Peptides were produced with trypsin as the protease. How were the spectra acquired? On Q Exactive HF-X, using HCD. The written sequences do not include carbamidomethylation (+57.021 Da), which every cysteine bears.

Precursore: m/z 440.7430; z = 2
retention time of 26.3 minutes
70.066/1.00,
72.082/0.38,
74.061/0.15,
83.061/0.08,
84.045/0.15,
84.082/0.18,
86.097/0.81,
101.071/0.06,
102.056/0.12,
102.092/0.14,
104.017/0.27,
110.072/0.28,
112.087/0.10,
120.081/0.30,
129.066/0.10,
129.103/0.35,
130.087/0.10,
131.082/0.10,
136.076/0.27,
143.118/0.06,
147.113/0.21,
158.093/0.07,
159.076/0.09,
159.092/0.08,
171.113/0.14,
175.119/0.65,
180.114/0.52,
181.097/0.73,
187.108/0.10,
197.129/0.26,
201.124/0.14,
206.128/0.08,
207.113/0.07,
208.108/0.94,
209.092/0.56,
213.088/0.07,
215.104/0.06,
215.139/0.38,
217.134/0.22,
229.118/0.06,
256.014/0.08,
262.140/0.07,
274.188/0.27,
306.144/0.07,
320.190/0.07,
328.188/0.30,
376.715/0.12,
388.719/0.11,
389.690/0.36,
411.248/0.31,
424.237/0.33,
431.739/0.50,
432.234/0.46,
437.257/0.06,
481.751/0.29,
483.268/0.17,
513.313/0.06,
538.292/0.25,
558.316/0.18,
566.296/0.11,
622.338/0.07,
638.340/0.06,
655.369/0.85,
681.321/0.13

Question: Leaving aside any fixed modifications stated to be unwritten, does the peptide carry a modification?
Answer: None.

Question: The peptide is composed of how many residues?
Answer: A total of 7 residues.

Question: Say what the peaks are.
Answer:
ion	m/z
y1	175.119
y2	274.188
y3	411.248
y4	558.316
y5	655.369
y5^2	328.188
y6^2	376.715
y1-NH3	158.093
y5-NH3	638.340
b2-H2O	208.108
b2-NH3	209.092
b3-NH3	306.144
a1	101.071
p-H2O^2	431.739
p-NH3^2	432.234
imm(P)	70.066
imm(V)	72.082
imm(Q-NH3)	84.045
imm(H)	110.072
imm(R-NH3)	112.087
imm(F)	120.081

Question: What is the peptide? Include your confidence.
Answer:
1) QPPFHVR (prob. 0.99)

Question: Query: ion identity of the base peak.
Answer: m/z 70.066 is due to imm(P), that is, the immonium ion of proline.